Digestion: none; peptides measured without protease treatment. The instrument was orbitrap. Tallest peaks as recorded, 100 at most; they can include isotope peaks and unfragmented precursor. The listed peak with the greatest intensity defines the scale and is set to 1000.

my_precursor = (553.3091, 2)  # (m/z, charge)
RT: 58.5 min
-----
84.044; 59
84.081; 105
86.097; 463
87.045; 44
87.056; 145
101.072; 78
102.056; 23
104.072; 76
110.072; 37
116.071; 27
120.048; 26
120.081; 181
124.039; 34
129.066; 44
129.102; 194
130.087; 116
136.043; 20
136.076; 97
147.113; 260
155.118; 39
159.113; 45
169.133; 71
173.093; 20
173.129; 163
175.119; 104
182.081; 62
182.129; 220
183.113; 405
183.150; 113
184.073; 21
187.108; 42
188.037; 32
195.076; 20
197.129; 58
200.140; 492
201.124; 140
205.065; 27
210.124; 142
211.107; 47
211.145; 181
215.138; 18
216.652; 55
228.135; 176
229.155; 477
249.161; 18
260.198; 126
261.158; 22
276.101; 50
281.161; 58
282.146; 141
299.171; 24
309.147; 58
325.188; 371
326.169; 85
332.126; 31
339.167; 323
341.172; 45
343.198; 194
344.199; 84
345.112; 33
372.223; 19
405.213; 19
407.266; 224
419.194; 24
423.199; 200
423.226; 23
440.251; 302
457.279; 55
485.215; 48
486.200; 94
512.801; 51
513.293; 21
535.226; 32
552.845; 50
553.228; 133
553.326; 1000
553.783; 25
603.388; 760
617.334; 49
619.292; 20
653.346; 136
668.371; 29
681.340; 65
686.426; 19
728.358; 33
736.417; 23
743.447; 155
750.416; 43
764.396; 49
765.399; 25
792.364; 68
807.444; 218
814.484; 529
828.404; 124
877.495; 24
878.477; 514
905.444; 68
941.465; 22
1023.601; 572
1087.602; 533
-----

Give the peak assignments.
147.113 is y1, 260.198 is y2, 407.266 is y3, 603.388 is y5, 750.416 is y6, 807.444 is y7, 878.477 is y8, 228.135 is b2, 299.171 is b3, 129.102 is y1-18, 130.087 is y1-17, 686.426 is y6-64, 743.447 is y7-64, 814.484 is y8-64, 210.124 is b2-18, 211.107 is b2-17, 281.161 is b3-18, 282.146 is b3-17, 339.167 is b4-17, 485.215 is b5-18, 486.200 is b5-17, 681.340 is b7-18, 828.404 is b8-18, 101.072 is a1, 200.140 is a2, 276.101 is int(AGM(+15.99)), 344.199 is int(PVF), 457.279 is int(PVFL), 84.044 is immonium Q-17, 84.081 is immonium K-17, 86.097 is immonium L/I, 120.081 is immonium F

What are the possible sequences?
QVAGM(+15.99)PVFLK - 99%